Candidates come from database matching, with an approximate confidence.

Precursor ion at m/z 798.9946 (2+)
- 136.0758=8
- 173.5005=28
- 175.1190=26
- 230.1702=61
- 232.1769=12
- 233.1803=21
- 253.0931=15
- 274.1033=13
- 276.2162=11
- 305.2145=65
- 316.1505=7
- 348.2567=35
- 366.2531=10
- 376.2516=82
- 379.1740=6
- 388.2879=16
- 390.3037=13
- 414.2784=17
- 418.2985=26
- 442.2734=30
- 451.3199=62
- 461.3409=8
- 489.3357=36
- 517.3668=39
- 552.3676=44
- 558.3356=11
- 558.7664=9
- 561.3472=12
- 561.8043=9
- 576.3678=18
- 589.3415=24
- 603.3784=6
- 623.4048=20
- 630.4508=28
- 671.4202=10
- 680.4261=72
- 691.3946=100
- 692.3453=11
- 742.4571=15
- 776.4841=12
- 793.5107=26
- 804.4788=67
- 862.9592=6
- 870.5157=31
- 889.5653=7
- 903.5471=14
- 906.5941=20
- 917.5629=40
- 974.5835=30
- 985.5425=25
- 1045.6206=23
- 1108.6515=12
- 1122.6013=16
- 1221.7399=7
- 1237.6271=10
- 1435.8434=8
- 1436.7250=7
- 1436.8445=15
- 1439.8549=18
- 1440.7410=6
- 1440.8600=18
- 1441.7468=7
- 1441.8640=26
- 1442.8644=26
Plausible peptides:
1. (+304.21)-ALSDLIGATK(+304.21) | 99%
Modified residues: a TMTpro tag on the N-terminus and a TMTpro tag on K10
Chemical formula: C59[13C]14H127N13[15N]4O21
Intensity explained: 52%
Bond coverage: 9 of 9
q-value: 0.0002
Neutral mass: 1595.975 Da
Residues whose order the peaks leave open: none
What each peak is:
- b4, 691.3946
- b1, 376.2516
- y4, 680.4261
- b5, 804.4788
- tag ion, 305.2145
- y1, 451.3199
- y2, 552.3676
- b6, 917.5629
- b2, 489.3357
- a1, 348.2567
- b7, 974.5835
- y5, 793.5107
- b8, 1045.6206
- y6, 906.5941
- y3, 623.4048
- b3, 576.3678
- y5-NH3, 776.4841
- y8, 1108.6515
- a2, 461.3409
- y9, 1221.7399
- y6-NH3, 889.5653
- LSD internal, 316.1505
Probably co-isolated: (+304.21)-IVITGDAALDHDQALAQAIR (3+, m/z 799.11): y1 175.1190, b2 517.3668, y5 558.3356, b3 630.4508, y6 671.4202, y7 742.4571, y8 870.5157, b6 903.5471, y9 985.5425, y10 1122.6013, y11 1237.6271

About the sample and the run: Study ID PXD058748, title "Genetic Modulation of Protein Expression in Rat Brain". This one is from Rattus norvegicus. Sample details: material: whole brain. The proteins were cleaved with trypsin. MS instrument: Orbitrap Fusion | fragmentation: HCD.